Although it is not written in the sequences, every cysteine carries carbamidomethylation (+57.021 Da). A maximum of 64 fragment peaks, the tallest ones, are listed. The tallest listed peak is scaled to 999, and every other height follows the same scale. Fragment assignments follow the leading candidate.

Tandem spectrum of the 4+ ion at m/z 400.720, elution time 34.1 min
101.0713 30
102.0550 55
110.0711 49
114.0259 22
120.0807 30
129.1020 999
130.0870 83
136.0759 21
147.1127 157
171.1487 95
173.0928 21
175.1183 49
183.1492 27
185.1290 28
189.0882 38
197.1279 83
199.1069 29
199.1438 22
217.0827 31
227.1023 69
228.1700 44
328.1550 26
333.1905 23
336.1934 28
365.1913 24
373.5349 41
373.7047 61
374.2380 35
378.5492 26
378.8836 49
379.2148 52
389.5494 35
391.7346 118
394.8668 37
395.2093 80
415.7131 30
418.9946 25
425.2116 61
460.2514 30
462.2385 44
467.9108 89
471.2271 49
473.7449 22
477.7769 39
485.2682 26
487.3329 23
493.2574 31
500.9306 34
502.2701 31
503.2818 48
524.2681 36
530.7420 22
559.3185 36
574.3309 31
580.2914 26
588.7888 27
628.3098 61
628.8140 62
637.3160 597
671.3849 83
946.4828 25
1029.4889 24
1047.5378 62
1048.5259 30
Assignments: {"immonium E": 102.0550, "y(1)-H2O": 129.1020, "y(1)-NH3": 130.0870, "y(1)": 147.1127, "a(2)": 171.1487, "b(2)": 199.1438, "y(2)-H2O": 228.1700, "y(7)-NH3 2+": 365.1913, "y(7) 2+": 373.7047, "y(4)": 374.2380, "y(12) 3+": 425.2116, "y(13) 3+": 467.9108, "y(9) 2+": 473.7449, "y(5)-H2O": 485.2682, "y(14) 3+": 500.9306, "y(5)": 503.2818, "y(10) 2+": 524.2681, "y(11) 2+": 588.7888, "y(12)-H2O 2+": 628.3098, "y(12)-H2O 2+ iso1": 628.8140, "y(12) 2+": 637.3160, "y(9)": 946.4828, "y(10)": 1047.5378}
Sequence: VVKPETAEN[+0.9840]KEAGVK (firm, 98%)
Theoretical neutral mass: 1598.8516 Da

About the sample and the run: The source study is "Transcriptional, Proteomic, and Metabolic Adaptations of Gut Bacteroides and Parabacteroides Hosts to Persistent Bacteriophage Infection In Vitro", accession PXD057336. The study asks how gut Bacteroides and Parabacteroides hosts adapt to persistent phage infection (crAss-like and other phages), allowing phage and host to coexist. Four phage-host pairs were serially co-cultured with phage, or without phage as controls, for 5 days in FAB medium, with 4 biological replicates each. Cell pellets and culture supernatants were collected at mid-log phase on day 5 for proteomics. The digesting enzyme was trypsin. Instrument and fragmentation method: Orbitrap Exploris 480, HCD.